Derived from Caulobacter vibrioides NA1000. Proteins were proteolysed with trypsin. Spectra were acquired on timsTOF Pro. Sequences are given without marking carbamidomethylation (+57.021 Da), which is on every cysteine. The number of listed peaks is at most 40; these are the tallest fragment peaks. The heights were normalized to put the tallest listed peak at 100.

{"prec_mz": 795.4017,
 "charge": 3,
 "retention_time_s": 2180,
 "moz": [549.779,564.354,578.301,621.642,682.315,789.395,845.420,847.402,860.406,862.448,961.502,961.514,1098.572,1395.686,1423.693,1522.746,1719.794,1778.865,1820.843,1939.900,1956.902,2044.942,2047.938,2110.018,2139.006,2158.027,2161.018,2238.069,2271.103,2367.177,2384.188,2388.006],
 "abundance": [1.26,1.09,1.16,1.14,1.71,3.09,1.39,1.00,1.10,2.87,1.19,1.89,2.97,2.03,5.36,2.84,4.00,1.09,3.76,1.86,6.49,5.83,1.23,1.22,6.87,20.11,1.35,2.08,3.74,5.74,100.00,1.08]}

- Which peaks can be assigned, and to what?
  [(2384.188, "precursor"), (2158.027, "y20"), (2139.006, "b20"), (2044.942, "y19"), (1423.693, "b13"), (1719.794, "y16"), (1820.843, "y17"), (2271.103, "y21"), (789.395, "precursor-H2O^3+"), (1098.572, "b10"), (862.448, "y8"), (1522.746, "b14"), (2238.069, "b21"), (1395.686, "a13"), (961.514, "y9"), (1939.900, "y18-H2O"), (682.315, "y19^3+"), (845.420, "y8-NH3"), (549.779, "b10^2+"), (578.301, "y11^2+"), (860.406, "y16^2+"), (1778.865, "b16"), (564.354, "b5")]

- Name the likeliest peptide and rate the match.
  ILLSHTDGNFMGHVQQTMGAVK
Est. probability: 0.99